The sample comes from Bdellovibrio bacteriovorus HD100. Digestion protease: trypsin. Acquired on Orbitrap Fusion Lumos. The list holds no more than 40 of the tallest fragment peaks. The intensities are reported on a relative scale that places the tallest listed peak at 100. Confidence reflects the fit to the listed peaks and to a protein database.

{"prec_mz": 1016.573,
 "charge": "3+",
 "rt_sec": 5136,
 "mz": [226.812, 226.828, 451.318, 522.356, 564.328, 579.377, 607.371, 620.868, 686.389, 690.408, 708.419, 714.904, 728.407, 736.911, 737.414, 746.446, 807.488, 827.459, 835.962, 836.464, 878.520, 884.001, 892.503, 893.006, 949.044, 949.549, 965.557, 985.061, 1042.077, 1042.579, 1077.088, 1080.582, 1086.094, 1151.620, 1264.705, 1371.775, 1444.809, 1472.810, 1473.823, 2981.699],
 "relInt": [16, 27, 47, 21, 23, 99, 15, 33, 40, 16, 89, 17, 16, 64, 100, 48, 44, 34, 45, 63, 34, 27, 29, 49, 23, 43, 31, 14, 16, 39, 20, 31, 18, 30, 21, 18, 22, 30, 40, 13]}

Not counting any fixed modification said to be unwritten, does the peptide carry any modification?
Yes, namely a TMTpro tag on the N-terminus and a TMTpro tag on K24.

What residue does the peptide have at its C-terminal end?
Lysine [K].

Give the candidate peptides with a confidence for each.
#1 [TMTpro]-RLGDLPGNLMTPTILADSAVEGAK[TMTpro] (99%)

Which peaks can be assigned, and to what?
737.414 → b11++ M+1
579.377 → y3
708.419 → y4
736.911 → b11++
836.464 → b13++ M+1
893.006 → b14++ M+1
746.446 → b4
451.318 → y1
835.962 → b13++
807.488 → y5
949.549 → b15++ M+1
1473.823 → b11 M+1
686.389 → b10++
1042.579 → b17++ M+1
878.520 → y6
620.868 → b9++
965.557 → y7
1080.582 → y8
1151.620 → y9
1472.810 → b11
892.503 → b14++
564.328 → b8++
949.044 → b15++
522.356 → y2
1264.705 → y10
1077.088 → b18-NH3++
1086.094 → y19-H2O++
1371.775 → b10
1042.077 → b17++
690.408 → y4-H2O

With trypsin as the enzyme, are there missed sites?
1 found, after R1.

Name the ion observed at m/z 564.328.
m/z 564.328 is labelled b8++, which refers to the first 8 residues (RLGDLPGN), charge 2+.

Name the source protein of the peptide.
Probable cytosol aminopeptidase (pepA, Q6MH10), residues 186 to 209.

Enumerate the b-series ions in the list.
b4, b8, b9, b10, b11, b13, b14, b15 and b17.